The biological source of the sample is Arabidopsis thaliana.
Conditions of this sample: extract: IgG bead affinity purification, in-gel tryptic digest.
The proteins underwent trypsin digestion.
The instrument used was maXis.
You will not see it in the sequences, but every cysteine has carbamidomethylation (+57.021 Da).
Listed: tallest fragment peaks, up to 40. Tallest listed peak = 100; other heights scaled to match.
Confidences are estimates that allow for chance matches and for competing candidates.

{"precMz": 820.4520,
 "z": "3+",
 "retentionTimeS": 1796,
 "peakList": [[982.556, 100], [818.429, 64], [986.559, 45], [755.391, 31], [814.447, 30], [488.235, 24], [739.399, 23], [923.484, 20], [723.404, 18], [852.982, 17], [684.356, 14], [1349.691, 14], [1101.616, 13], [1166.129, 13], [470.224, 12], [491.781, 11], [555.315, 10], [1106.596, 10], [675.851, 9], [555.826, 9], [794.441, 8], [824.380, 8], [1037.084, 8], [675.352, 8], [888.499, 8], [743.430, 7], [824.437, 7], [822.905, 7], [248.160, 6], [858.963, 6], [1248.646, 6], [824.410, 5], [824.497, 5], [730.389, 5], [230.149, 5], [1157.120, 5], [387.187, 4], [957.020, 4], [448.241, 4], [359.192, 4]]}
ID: KEETPVAPAPVETKPAAPVVAETK
Estimated probability: 0.99
Theoretical neutral mass: 2458.3319 Da; Intensity explained: 77%; Bonds covered: 14 of 23; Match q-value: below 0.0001; Precursor neutral mass: 2458.334 Da; Order not fixed by the main ion series: P5-V6, P8-A9, P10-E12, P15-A17, P18-V19, A21-E22
Fragment assignments: 230.149 [a2] | 248.160 [y2] | 359.192 [a3] | 387.187 [b3] | 448.241 [y4] | 470.224 [b4-18] | 488.235 [b4] | 491.781 [y10(2+)] | 555.315 [internal PVETK] | 555.826 [y11(2+)] | 675.352 [b13(2+)] | 675.851 [b13(2+) iso1] | 684.356 [b6] | 730.389 [b14-18(2+)] | 739.399 [b14(2+)] | 743.430 [y7] | 755.391 [b7] | 814.447 [prec-18(3+)] | 852.982 [y17(2+)] | 858.963 [b17(2+)] | 888.499 [y18(2+)] | 923.484 [b9] | 957.020 [b19(2+)] | 982.556 [y10] | 986.559 [y20(2+)] | 1037.084 [y21(2+)] | 1106.596 [b22(2+)] | 1157.120 [b23(2+)] | 1166.129 [y23(2+)] | 1248.646 [b12] | 1349.691 [b13]